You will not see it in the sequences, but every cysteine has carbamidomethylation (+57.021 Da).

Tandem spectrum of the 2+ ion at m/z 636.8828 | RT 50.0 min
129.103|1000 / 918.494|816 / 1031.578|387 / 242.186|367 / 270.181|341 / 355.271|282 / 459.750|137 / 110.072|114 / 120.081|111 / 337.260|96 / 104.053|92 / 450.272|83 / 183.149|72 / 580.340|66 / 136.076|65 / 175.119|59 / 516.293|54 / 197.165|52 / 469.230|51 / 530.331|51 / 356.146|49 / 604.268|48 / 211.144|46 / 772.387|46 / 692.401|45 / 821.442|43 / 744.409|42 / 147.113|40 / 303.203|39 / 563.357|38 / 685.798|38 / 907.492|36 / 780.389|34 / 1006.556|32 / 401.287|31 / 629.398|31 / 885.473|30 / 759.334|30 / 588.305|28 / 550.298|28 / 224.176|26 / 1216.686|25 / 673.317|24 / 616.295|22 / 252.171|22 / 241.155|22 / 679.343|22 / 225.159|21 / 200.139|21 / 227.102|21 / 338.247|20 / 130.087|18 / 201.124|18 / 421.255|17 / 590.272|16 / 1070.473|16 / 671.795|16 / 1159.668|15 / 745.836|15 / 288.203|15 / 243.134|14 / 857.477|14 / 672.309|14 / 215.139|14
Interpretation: IKLPEEIFGVK 0.99
Chemical formula: C61H101N13O16 | Error: +1.7 ppm | Share of listed intensity explained: 73% | Backbone bonds with an ion: 9 of 10 | Source protein: Na(+)-translocating NADH-quinone reductase subunit F (nqrF, A0A6L9JTP9) | Location: 121-131 | Residues whose order the peaks leave open: G9-V10
Fragment assignments: [(120.081, "imm. F"), (129.103, "y1-H2O"), (130.087, "y1-NH3"), (147.113, "y1"), (183.149, "int LP-CO"), (211.144, "int LP"), (215.139, "int EI-CO"), (224.176, "b2-H2O"), (225.159, "b2-NH3"), (227.102, "int PE"), (242.186, "b2"), (243.134, "int EI"), (303.203, "y3"), (337.260, "b3-H2O"), (338.247, "b3-NH3"), (355.271, "b3"), (356.146, "int PEE"), (450.272, "y4"), (459.750, "y8++"), (469.230, "int LPEE"), (516.293, "y9++"), (563.357, "y5"), (580.340, "y10++"), (616.295, "int PEEIF"), (673.317, "int PEEIFG"), (692.401, "y6"), (821.442, "y7"), (918.494, "y8"), (1031.578, "y9"), (1159.668, "y10")]

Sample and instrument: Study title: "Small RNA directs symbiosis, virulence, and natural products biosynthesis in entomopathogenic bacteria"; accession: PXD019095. Sample species: Photorhabdus laumondii. The proteins underwent trypsin digestion. The instrument in this experiment was Q Exactive.